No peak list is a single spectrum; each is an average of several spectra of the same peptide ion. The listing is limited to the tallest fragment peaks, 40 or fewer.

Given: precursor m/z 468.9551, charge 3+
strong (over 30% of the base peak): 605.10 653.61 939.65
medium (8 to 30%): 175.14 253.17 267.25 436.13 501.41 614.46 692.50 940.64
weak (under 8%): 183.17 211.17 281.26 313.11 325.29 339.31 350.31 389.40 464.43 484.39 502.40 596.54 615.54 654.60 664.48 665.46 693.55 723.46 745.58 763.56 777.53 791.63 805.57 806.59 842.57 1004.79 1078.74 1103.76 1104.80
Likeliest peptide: VPLRPPMLQVVR (99%)
Modifications: none; Formula: C64H113N19O14S; Theoretical neutral mass: 1403.8435 Da; Intensity explained: 72%
Fragment matches: y1+ 175.14, y11+++ 436.13, y4-NH3+ 484.39, y4+ 501.41, y4+ M+1 502.40, y10++ 605.10, y5+ 614.46, y5+ M+1 615.54, y11++ 653.61, y6+ 745.58, b7+ 791.63, y7+ 842.57, y8+ 939.65, y8+ M+1 940.64

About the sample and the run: Biological source: Zea mays. Peptides were fragmented with HCD. The fragment scans are low resolution (about ±0.5 m/z).